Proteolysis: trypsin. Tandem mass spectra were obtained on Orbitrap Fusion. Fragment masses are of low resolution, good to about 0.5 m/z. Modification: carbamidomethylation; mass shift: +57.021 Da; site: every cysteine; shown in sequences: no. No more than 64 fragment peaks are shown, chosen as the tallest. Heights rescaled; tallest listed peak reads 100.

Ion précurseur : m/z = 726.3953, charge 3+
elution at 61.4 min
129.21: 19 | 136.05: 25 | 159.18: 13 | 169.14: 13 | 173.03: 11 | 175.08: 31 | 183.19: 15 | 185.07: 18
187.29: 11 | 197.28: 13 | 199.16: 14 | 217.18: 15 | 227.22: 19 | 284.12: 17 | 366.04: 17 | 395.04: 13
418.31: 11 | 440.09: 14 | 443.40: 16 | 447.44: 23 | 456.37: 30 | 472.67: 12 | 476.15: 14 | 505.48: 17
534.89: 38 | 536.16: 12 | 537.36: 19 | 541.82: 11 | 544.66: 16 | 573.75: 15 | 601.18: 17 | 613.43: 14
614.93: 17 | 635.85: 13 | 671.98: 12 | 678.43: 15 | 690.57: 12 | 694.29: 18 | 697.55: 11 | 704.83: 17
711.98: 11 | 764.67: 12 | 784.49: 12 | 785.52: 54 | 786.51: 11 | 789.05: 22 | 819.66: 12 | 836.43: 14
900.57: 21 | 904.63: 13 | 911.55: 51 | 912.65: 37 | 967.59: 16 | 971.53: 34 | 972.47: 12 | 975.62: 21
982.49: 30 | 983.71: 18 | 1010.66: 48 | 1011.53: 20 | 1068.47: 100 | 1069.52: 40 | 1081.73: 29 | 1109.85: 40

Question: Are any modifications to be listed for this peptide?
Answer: No.

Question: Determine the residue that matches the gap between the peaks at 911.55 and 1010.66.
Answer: It works out to 99.11, which fits valine (V) (residue mass 99.07).

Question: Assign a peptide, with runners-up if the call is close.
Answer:
#1 ALTRPGTTLVVPADGYYQVR 99%

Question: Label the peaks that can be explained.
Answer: 136.05 [immonium Y] | 175.08 [y1] | 185.07 [b2] | 456.37 [b9++] | 534.89 [y9++] | 690.57 [y12++] | 697.55 [b7] | 785.52 [y6] | 786.51 [y6 M+1] | 900.57 [y7] | 911.55 [b9] | 912.65 [b9 M+1] | 971.53 [y8] | 972.47 [y8 M+1] | 1010.66 [b10] | 1011.53 [b10 M+1] | 1068.47 [y9] | 1069.52 [y9 M+1] | 1109.85 [b11]

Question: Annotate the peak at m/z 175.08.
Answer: m/z 175.08 represents y1, namely the last residue (R), charge 1+.

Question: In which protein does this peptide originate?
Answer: Cys/Met metabolism pyridoxal-phosphate-dependent enzyme (MSMEI_2334, I7FZX1), residues 88 to 107.

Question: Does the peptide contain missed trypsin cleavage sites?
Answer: Count: 0.